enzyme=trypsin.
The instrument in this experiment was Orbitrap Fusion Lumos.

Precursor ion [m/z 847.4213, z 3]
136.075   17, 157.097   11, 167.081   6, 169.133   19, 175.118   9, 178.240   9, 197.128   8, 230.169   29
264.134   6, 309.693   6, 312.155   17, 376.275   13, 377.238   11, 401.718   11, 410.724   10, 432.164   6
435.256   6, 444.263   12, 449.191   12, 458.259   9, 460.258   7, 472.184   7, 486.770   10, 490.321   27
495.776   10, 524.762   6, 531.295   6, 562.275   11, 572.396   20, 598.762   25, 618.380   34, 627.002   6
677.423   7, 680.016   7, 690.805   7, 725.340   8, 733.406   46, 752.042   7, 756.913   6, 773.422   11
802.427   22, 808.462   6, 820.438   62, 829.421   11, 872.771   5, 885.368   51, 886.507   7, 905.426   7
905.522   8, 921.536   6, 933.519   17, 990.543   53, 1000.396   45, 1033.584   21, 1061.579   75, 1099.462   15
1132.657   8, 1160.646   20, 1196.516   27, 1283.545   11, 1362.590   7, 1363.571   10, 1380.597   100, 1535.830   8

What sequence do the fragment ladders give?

Precursor: m/z 847.4213; charge: 3+; neutral mass: 2539.242 Da.

y series, read from the C-terminus, beginning at water plus a proton (19.018):
y1 175.118: +156.100 = R
y3 449.191: +274.073 = tentatively C(+57.02) + N, order unknown
y4 562.275: +113.084 = L/I
y5 725.340: +163.065 = Y
y6 885.368: +160.028 = C(+57.02)
y7 1000.396: +115.028 = D
y8 1099.462: +99.066 = V
y9 1196.516: +97.054 = P
y10 1283.545: +87.029 = S
y11 1380.597: +97.052 = P
Last y ion to MH+: 1159.65 = a gap (residues unknown)

With a proton (1.007) as the starting point, the b ladder from the N-terminus reads:
b1 377.238: +376.231 = F with the terminal +229.16
b2 490.321: +113.083 = L/I
b3 618.380: +128.059 = Q
b4 733.406: +115.026 = a mass that would fit D
b5 820.438: +87.032 = S
b6 933.519: +113.081 = L/I
b7 990.543: +57.024 = G
b8 1061.579: +71.036 = A
b9 1160.646: +99.067 = V

These steps get as far as (+229.16)-FLQ[115.026]SLGAVPSPVDC(+57.02)YL[274.073]R, leaving the gaps open. Any L could be I.

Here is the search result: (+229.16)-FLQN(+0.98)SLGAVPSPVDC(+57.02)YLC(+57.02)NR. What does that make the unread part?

N(+0.98) accounts for the 115.026 gap (calc. 115.027).
C(+57.02)N accounts for the 274.073 gap (calc. 274.074).
Calculated mass 2539.240 Da; observed 2539.242 Da.

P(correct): 0.99
Ions assigned: imm. Y 136.075, int(VP-28) 169.133, y1 175.118, int(VP) 197.128, tag ion 230.169, int(PVD) 312.155, b1 377.238, y3-17 432.164, y3 449.191, int(PVDC(+57.02)) 472.184, b2 490.321, y4 562.275, y9^2 598.762, b3 618.380, y11^2 690.805, y5 725.340, b4 733.406, b5-18 802.427, b5 820.438, y6 885.368, a6 905.522, b6 933.519, b7 990.543, y7 1000.396, a8 1033.584, b8 1061.579, y8 1099.462, a9 1132.657, b9 1160.646, y9 1196.516, y10 1283.545, y11-18 1362.590, y11-17 1363.571, y11 1380.597